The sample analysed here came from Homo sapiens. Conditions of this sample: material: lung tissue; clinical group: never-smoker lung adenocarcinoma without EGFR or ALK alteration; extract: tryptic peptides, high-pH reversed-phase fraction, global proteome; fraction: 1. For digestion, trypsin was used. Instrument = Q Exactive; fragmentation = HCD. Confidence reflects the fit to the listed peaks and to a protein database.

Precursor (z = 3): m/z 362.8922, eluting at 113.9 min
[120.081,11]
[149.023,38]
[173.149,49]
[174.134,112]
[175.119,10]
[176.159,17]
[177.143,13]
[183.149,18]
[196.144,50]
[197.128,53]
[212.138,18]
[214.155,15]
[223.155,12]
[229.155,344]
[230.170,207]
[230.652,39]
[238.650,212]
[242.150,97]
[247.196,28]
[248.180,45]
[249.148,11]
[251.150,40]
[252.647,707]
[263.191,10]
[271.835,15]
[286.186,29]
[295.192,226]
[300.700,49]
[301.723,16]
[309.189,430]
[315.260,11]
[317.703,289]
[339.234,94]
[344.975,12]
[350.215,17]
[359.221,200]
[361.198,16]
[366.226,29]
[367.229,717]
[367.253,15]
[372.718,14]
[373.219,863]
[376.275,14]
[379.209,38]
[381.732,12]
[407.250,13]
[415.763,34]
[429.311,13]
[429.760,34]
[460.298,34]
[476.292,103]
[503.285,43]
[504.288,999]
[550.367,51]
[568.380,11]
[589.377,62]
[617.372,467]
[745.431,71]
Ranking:
1. (tmt)-HHLQIPI (likely)
Measured neutral mass: 1085.655 Da
Explained peaks: b2+ 504.288 | b4++ 373.219 | b1+ 367.229 | b2++ 252.647 | b3+ 617.372 | b3++ 309.189 | y2+ 229.155 | cleaved tag 230.170 | a2+ 476.292 | int LQ 242.150 | a1+ 339.234 | b4+ 745.431 | a3+ 589.377 | int HL 251.150 | int HLQ 379.209 | b5++ 429.760 | int LQ-CO 214.155 | int HL-CO 223.155